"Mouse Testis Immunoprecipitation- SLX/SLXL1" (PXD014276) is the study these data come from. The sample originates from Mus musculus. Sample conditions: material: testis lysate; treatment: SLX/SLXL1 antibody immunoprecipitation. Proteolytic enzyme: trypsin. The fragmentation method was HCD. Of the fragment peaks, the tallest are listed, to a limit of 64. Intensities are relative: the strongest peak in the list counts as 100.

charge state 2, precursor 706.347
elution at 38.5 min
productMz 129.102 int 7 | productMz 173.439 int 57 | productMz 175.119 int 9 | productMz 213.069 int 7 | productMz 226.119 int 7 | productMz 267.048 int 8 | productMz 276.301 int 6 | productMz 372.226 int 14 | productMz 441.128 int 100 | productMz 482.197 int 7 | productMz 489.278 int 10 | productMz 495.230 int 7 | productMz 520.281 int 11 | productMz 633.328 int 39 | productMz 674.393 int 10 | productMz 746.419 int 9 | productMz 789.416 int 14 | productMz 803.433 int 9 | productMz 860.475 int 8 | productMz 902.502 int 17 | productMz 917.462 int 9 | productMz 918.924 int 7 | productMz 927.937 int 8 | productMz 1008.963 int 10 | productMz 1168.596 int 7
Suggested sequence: DQEHLDKEIER (prob. 0.99)
Modifications: none; Elemental formula: C58H94N18O23; Calculated monoisotopic mass: 1410.6739 Da; Share of listed intensity explained: 17%; Bond coverage: 6 of 10; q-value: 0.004; Protein: p53 and DNA damage-regulated protein 1 (Pdrg1, P59048); Taxon: Mus musculus; Precursor neutral mass: 1410.679 Da; Stretches of unproven order: D1-Q2, K7-E10
Ions assigned:
* 175.119 = y1+
* 520.281 = y8++
* 674.393 = y5+
* 789.416 = y6+
* 902.502 = y7+
* 1168.596 = y9+